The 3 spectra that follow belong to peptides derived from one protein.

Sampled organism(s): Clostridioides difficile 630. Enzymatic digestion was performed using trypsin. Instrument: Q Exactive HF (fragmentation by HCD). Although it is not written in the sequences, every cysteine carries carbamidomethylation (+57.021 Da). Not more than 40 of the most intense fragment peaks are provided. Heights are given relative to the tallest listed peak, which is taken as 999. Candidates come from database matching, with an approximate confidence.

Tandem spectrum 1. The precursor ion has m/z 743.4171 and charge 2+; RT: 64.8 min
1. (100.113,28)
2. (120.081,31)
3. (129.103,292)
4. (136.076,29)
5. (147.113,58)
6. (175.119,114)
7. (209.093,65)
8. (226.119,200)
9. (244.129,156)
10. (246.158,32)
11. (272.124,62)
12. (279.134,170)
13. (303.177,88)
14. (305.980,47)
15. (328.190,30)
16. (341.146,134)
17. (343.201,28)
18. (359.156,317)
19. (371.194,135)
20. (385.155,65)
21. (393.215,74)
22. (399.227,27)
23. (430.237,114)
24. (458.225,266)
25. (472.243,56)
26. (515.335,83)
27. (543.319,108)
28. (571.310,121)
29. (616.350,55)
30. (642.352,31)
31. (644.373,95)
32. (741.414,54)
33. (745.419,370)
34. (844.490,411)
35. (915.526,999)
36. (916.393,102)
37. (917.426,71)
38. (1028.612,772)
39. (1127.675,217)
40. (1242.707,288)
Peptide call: DKDVIAVTEAVVAR (0.99)
Identified fragments: 915.526 -> y9, 1028.612 -> y10, 844.490 -> y8, 745.419 -> y7, 359.156 -> b3, 1242.707 -> y12, 458.225 -> b4, 1127.675 -> y11, 226.119 -> b2-H2O, 244.129 -> b2, 341.146 -> b3-H2O, 571.310 -> b5, 175.119 -> y1, 644.373 -> y6, 515.335 -> y5, 741.414 -> b7, 246.158 -> y2, 642.352 -> b6, 399.227 -> DVIA internal

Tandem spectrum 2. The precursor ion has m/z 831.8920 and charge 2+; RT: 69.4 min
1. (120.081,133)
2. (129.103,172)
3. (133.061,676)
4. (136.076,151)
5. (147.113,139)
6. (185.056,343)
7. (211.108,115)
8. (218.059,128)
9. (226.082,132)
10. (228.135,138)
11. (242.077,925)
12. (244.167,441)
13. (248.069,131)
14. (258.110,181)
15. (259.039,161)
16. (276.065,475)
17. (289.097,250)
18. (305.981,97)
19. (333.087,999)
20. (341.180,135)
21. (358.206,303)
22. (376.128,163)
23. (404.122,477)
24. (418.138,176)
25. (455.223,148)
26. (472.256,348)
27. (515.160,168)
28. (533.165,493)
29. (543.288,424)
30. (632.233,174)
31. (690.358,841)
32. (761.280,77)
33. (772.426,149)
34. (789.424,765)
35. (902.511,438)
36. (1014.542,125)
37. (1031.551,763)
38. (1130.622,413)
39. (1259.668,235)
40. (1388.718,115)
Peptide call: DCGAEVEIVFANNPK (0.99)
Identified fragments: 333.087 -> b3, 690.358 -> y6, 789.424 -> y7, 1031.551 -> y9, 533.165 -> b5, 404.122 -> b4, 276.065 -> b2, 244.167 -> y2, 902.511 -> y8, 543.288 -> y5, 1130.622 -> y10, 472.256 -> y4, 358.206 -> y3, 289.097 -> CGA internal, 1259.668 -> y11, 258.110 -> GAE internal, 418.138 -> CGAE internal, 632.233 -> b6, 129.103 -> y1-H2O, 515.160 -> b5-H2O, 376.128 -> a4, 455.223 -> y4-NH3, 147.113 -> y1, 341.180 -> y3-NH3, 120.081 -> imm(F), 248.069 -> a2, 218.059 -> CG internal, 761.280 -> b7

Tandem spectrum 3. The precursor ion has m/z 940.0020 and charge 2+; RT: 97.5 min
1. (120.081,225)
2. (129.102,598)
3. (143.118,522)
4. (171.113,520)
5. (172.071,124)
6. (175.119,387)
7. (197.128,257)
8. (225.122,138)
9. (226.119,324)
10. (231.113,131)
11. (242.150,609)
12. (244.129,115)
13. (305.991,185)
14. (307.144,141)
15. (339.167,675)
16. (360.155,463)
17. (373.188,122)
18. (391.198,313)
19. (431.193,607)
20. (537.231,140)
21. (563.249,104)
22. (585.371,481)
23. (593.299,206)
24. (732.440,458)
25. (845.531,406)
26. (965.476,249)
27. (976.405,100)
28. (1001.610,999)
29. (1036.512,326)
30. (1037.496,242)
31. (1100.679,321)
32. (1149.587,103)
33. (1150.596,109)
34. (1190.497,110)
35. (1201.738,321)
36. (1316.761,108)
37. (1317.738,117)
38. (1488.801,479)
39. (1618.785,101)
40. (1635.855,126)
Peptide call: DKFGDDTVGVIFPILSR (0.99)
Identified fragments: 1001.610 -> y9, 431.193 -> b4-NH3, 585.371 -> y5, 1488.801 -> y14, 732.440 -> y6, 845.531 -> y7, 175.119 -> y1, 226.119 -> b2-H2O, 1100.679 -> y10, 1201.738 -> y11, 391.198 -> b3, 120.081 -> imm(F), 1635.855 -> y15, 373.188 -> b3-H2O, 244.129 -> b2, 1316.761 -> y12, 563.249 -> b5

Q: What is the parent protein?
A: Coenzyme F420:L-glutamate ligase-like domain-containing protein (CD630_19530, Q187R2).

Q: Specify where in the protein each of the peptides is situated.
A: DKDVIAVTEAVVAR (44-57), DKFGDDTVGVIFPILSR (74-90), DCGAEVEIVFANNPK (171-185).

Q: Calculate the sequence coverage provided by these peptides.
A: 46 of the 399 residues, or 12%.